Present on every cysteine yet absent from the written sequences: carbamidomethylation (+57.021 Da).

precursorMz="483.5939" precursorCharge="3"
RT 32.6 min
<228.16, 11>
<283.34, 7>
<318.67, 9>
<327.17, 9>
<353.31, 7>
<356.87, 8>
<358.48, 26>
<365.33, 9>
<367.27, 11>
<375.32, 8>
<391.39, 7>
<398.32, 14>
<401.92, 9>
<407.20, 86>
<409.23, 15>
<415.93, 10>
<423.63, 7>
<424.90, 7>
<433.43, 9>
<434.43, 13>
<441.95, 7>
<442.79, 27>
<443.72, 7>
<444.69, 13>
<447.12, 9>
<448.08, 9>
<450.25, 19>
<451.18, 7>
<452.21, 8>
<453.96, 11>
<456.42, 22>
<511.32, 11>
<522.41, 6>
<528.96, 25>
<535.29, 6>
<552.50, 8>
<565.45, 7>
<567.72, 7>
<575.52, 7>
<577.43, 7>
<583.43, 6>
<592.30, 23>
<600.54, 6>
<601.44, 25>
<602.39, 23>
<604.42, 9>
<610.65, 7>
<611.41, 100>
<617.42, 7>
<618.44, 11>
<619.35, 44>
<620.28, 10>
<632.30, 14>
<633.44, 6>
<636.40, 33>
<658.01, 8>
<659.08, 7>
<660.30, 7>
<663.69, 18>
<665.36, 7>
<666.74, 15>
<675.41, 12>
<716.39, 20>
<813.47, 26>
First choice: VQSLHAPPPSM[Oxidation]IR
ID confidence: very high, 99%
PTMs: oxidation on M11
Calculated monoisotopic mass: 1447.7606 Da
Explained intensity: 44%
Cleavages seen: 8 of 12
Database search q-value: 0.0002
Precursor neutral mass: 1447.760 Da
Fragment annotation: {"611.41": "y_11++", "407.20": "y_7++", "619.35": "y_5", "636.40": "b_6", "442.79": "y_8++", "813.47": "y_7", "716.39": "y_6", "675.41": "y_12++", "228.16": "b_2", "511.32": "y_9++", "367.27": "b_7++", "415.93": "b_8++", "620.28": "y_5 isotope", "318.67": "b_6++", "565.45": "b_5", "522.41": "y_4"}

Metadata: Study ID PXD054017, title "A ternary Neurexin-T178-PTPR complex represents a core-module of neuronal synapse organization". Species listed for the study: Mus musculus and Rattus norvegicus. Multi-epitope affinity purifications with many antibodies against synaptic proteins, using solubilized mouse brain membranes, were analysed by label-free MS to map trans-synaptic protein networks; IgG and target-knockout APs serve as negative controls. Knockdown of the tetraspanin T178B in cultured neurons tested its role in the Neurexin-T178-PTPR core module. Recorded for this sample: material: brain membrane fraction; treatment: affinity purification with anti-NRX1A; method: Orbitrap Elite, CID top10. The proteins underwent trypsin digestion. The experiment used CID for fragmentation. Fragments were measured at unit resolution, so match them within 0.5 m/z.